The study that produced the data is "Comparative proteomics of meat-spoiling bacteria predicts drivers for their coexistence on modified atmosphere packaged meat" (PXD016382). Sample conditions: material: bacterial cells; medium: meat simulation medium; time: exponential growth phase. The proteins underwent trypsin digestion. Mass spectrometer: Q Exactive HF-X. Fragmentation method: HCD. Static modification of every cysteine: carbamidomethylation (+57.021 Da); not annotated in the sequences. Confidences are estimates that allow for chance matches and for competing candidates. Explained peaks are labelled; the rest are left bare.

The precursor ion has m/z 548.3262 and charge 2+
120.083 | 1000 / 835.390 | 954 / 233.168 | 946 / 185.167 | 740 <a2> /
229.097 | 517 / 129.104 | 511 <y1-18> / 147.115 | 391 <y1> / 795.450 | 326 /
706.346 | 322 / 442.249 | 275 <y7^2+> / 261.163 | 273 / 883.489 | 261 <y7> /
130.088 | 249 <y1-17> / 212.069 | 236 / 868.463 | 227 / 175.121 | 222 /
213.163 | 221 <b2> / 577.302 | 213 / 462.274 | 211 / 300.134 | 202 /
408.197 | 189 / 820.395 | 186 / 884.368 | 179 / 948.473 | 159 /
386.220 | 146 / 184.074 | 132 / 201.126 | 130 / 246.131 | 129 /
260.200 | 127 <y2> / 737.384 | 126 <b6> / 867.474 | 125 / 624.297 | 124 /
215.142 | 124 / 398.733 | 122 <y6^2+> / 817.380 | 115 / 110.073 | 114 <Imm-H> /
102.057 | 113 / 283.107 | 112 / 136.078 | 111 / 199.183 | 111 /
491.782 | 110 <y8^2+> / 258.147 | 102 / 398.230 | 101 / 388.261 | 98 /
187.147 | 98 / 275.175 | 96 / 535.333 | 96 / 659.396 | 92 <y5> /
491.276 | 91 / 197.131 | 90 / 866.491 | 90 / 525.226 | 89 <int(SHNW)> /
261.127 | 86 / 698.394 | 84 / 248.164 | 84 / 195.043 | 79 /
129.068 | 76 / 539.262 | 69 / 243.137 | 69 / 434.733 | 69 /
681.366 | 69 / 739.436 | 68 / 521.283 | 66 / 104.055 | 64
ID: LVSHNWVLK (99%)
PTMs: none
Theoretical neutral mass: 1094.6237 Da
Backbone bonds with an ion: 7 of 8
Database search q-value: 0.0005
Neutral mass: 1094.638 Da